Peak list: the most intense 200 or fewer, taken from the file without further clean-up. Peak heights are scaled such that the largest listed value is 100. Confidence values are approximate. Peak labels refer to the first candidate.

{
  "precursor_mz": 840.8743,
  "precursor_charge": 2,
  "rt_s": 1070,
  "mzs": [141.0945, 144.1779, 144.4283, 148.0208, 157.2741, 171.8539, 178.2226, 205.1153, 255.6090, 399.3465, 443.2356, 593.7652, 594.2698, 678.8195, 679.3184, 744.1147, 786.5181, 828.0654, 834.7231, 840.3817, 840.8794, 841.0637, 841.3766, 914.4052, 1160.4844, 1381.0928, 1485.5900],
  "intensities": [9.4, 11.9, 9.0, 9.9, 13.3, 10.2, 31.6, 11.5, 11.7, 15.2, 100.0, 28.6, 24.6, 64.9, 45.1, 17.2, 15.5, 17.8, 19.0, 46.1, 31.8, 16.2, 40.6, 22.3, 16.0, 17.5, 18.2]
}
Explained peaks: nothing assigned
Rank 1: unassigned
Precursor neutral mass: 1679.734 Da

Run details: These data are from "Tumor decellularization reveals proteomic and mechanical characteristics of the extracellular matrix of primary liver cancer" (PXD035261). Sampled organism(s): Homo sapiens. Enzyme used for proteolysis: trypsin. Spectra were recorded on Orbitrap Fusion Lumos using HCD fragmentation.